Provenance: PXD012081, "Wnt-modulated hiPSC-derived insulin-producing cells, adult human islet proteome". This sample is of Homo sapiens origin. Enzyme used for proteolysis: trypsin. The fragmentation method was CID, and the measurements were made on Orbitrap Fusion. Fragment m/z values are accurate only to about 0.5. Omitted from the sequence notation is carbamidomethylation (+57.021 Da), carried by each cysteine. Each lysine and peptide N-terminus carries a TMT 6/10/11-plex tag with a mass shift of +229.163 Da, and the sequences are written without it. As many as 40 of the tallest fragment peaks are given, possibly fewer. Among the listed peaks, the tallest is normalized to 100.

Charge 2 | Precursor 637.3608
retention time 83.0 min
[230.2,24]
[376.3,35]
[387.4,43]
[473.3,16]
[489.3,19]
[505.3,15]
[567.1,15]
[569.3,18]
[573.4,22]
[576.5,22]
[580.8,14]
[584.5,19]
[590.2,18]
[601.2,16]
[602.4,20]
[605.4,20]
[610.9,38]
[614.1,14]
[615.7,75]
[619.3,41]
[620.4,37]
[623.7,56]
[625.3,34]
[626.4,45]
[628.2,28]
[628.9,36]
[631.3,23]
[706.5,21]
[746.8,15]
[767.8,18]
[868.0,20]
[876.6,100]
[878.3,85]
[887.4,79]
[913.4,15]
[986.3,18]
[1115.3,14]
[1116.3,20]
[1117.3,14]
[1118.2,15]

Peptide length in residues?
A total of 9 residues.

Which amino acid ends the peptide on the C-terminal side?
That is arginine (R).

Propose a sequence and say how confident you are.
MQSPVDVIR (highly likely, 95%)

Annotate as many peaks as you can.
y3 at 387.4 | b2 at 489.3 | b3 at 576.5 | y5 at 601.2 | b6 at 887.4 | y8 at 913.4

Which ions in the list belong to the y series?
y3, y5 and y8.